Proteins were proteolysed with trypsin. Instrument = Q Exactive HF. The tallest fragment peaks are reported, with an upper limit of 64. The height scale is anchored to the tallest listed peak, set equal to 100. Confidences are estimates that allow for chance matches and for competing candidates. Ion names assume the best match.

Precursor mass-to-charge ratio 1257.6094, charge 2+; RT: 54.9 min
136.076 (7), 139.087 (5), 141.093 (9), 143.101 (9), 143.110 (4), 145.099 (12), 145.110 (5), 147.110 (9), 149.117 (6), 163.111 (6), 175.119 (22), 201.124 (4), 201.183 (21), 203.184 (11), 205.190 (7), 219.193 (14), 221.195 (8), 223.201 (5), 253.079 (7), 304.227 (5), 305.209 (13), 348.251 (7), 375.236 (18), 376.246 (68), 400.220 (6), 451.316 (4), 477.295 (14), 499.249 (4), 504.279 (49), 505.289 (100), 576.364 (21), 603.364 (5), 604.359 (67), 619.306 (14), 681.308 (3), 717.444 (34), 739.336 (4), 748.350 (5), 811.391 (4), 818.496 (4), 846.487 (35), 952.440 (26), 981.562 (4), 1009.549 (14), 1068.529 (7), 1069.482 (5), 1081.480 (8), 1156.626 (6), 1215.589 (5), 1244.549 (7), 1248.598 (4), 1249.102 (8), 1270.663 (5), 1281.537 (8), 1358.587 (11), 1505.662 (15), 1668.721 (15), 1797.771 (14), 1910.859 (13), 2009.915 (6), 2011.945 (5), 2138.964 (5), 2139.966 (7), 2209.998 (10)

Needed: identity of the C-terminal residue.
Arginine, i.e. R.

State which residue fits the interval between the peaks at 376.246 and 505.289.
Between the peaks lies a gap of 129.043, matching glutamate (E), for which the residue mass is 129.043.

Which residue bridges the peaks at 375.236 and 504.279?
gap=129.043; residue=glutamate (E); residue mass=129.043

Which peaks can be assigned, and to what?
- y1 +R, 175.119
- y3 +SL, 375.236
- y4 +E, 504.279
- y5 +D, 619.306
- y6 +E, 748.350
- y8 +GF, 952.440
- y9 +E, 1081.480
- y10 +Y, 1244.549
- y11 +N, 1358.587
- y12 +F, 1505.662
- y13 +Y, 1668.721
- y14 +E, 1797.771
- y15 +I, 1910.859
- y16 +V, 2009.915
- y17 +E, 2138.964
- b1 +[+304.2054]-A, 376.246
- b2 +E, 505.289
- b3 +V, 604.359
- b4 +I, 717.444
- b5 +E, 846.487
- b6 +Y, 1009.549
- b7 +F, 1156.626
- b8 +N, 1270.663
- b15, 2139.966
- b16-NH3, 2209.998
- a1, 348.251
- a2, 477.295
- a3, 576.364
- a5, 818.496
- a6, 981.562
- parent-H2O^2, 1248.598
- parent-NH3^2, 1249.102
- int. SL, 201.124
- imm. Y, 136.076

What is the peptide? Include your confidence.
{"[+304.2054]-AEVIEYFNYEGFEDESLR": "99%"}

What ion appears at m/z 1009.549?
The signal at m/z 1009.549 corresponds to b6, namely the first 6 residues (AEVIEY), charge 1+.